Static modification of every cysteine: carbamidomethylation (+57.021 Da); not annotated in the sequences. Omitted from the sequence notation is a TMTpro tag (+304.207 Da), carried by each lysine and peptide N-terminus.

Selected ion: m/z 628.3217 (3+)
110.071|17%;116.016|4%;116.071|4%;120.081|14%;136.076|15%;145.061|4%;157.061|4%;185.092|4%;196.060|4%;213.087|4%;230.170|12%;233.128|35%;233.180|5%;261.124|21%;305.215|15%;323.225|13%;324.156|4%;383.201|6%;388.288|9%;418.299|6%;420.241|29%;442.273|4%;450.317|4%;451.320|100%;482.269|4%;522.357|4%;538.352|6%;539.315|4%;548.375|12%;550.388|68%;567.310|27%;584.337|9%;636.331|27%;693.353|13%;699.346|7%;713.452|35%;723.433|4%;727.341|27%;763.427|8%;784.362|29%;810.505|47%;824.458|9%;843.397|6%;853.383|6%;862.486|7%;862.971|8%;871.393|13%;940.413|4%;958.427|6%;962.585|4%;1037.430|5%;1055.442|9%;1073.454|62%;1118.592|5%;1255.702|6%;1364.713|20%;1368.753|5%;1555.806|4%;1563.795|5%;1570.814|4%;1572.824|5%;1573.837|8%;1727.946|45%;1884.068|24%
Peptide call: DFCGSSDPYVK (confident)
Formula: C71[13C]14H129N15[15N]4O26S; Error: +0.3 ppm; Matched intensity: 63%; Backbone bonds with an ion: 10 of 10; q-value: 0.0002; From protein: Synaptotagmin-6 (Syt6, Q62746); Location: 261-271; Species: Rattus norvegicus; Observed mass: 1881.943 Da; Order not fixed by the main ion series: none
Ion assignments:
- 451.320: y1+
- 550.388: y2+
- 713.452: y3+
- 810.505: y4+
- 420.241: b1+
- 567.310: b2+
- 727.341: b3+
- 784.362: b4+
- 871.393: b5+
- 958.427: b6+
- 1073.454: b7+
- 853.383: b5-H2O+
- 940.413: b6-H2O+
- 1055.442: b7-H2O+
- 539.315: a2+
- 699.346: a3+
- 843.397: a5+
- 145.061: int GS
- 185.092: int DP-CO
- 213.087: int DP
- 233.128: int PY-CO
- 261.124: int PY
- 120.081: imm(F)
- 136.076: imm(Y)
- 305.215: whole tag

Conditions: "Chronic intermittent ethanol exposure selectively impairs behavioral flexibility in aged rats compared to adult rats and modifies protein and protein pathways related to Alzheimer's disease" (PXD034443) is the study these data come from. The sample comes from Rattus norvegicus. Sample details: material: hippocampus; time: young adult (8 weeks old at start); tmt mix: ethanol gavage and water gavage rats; fraction: 22. The peptides come from proteins digested with trypsin. Instrument | Q Exactive HF.